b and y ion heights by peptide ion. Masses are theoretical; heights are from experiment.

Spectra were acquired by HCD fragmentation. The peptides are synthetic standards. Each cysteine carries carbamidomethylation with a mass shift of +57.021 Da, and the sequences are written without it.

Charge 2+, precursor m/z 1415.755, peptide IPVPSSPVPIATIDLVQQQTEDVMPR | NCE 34
175.12 <133> [y1]
211.14 <999> [b2]
272.17 <404> [y2]
310.21 <401> [b3]
403.21 <210> [y3]
407.27 <172> [b4]
502.28 <791> [y4]
581.33 <329> [b6]
617.31 <302> [y5]
678.38 <205> [b7]
746.35 <164> [y6]
777.45 <385> [b8]
847.40 <220> [y7]
975.46 <135> [y8]
1103.52 <216> [y9]
1231.57 <655> [y10]
1261.15 <205> [y23++]
1330.64 <279> [y11]
1443.73 <697> [y12]
1558.75 <341> [y13]
1671.84 <190> [y14]
1772.88 <263> [y15]
1843.92 <248> [y16]

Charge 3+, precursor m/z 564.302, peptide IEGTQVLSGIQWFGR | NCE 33
175.12 <168> [y1]
232.14 <249> [y2]
243.13 <212> [b2]
300.16 <49> [b3]
347.18 <16> [y5++]
379.21 <468> [y3]
401.20 <45> [b4]
529.26 <253> [b5]
565.29 <943> [y4]
628.33 <321> [b6]
693.35 <879> [y5]
741.41 <39> [b7]
806.43 <141> [y6]
863.45 <392> [y7]
885.47 <87> [b9]
950.48 <999> [y8]
998.55 <14> [b10]
1063.57 <234> [y9]
1126.61 <16> [b11]
1162.64 <51> [y10]

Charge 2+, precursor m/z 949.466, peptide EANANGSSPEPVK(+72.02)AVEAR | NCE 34
175.12 <316> [y1]
201.09 <80> [b2]
246.16 <170> [y2]
315.13 <182> [b3]
375.20 <163> [y3]
386.17 <48> [b4]
474.27 <80> [y4]
545.30 <227> [y5]
584.32 <47> [y10++]
745.42 <160> [y6]
792.40 <54> [y15++]
941.54 <623> [y8]
1070.58 <49> [y9]
1167.64 <999> [y10]
1254.67 <440> [y11]
1341.70 <206> [y12]
1398.72 <285> [y13]
1512.77 <151> [y14]
1583.80 <56> [y15]

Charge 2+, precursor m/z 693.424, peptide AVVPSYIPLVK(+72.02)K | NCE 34
147.11 <34> [y1]
171.11 <560> [b2]
270.18 <68> [b3]
347.23 <253> [y2]
367.23 <4> [b4]
446.30 <124> [y3]
558.84 <116> [y9++]
559.38 <26> [y4]
608.37 <7> [y10++]
617.33 <3> [b6]
656.43 <999> [y5]
769.52 <125> [y6]
932.58 <111> [y7]
1019.61 <179> [y8]
1116.67 <304> [y9]
1215.73 <13> [y10]

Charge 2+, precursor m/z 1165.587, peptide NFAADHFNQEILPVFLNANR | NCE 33
175.12 <195> [y1]
262.12 <213> [b2]
289.16 <37> [y2]
333.16 <201> [b3]
360.20 <51> [y3]
404.19 <32> [b4]
474.24 <126> [y4]
519.22 <86> [b5]
587.33 <124> [y5]
656.28 <255> [b6]
734.39 <157> [y6]
803.35 <184> [b7]
833.46 <39> [y7]
906.48 <108> [y15++]
917.39 <98> [b8]
930.52 <999> [y8]
999.51 <30> [y17++]
1035.03 <32> [y18++]
1043.60 <449> [y9]
1045.45 <84> [b9]
1156.68 <256> [y10]
1174.49 <236> [b10]
1285.73 <240> [y11]
1287.58 <144> [b11]
1400.66 <138> [b12]
1413.78 <146> [y12]
1527.83 <388> [y13]
1674.90 <264> [y14]
1743.85 <35> [b15]
1811.96 <59> [y15]
1926.98 <25> [y16]
1998.02 <27> [y17]